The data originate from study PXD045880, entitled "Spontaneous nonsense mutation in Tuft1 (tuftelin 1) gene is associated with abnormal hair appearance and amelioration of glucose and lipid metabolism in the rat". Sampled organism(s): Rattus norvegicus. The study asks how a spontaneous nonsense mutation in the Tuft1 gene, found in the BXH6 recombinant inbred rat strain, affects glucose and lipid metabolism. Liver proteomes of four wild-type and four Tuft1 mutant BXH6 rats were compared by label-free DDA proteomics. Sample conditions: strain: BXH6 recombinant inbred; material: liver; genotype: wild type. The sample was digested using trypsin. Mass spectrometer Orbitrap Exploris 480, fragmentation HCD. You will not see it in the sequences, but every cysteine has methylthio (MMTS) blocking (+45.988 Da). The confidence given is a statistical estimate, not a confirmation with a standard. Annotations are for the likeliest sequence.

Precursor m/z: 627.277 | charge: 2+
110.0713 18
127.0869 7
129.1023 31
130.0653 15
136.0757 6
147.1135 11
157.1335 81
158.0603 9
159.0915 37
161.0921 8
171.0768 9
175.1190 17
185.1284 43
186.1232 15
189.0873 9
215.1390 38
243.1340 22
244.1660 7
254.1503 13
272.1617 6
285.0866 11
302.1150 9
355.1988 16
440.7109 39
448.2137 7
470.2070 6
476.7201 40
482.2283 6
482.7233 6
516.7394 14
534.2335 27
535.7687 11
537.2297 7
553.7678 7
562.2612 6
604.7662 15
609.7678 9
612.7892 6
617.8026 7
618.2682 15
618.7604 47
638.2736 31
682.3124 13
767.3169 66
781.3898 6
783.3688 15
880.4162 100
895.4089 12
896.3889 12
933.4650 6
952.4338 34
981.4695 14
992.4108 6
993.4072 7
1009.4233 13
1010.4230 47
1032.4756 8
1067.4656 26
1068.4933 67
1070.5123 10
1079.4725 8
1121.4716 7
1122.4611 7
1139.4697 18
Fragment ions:
175.12  y1
537.23  y4
638.27  y5
767.32  y6
895.41  y7
448.21  y7²⁺
952.43  y8
476.72  y8²⁺
1067.47  y9
534.23  y9²⁺
302.12  b2
470.21  b4-NH3
618.27  p-H2O²⁺
618.76  p-NH3²⁺
159.09  Imm-W
Candidate sequences:
#1 WDGKETNCVR	very high, 99%
Chemical formula: C51H80N16O17S2 | Monoisotopic mass: 1252.5329 Da | Backbone bonds with an ion: 7 of 9 | Protein: Fatty acid-binding protein, brain (Fabp7, P55051) | Residues: 98-107 | Neutral mass: 1252.539 Da | Stretches of unproven order: N7-V9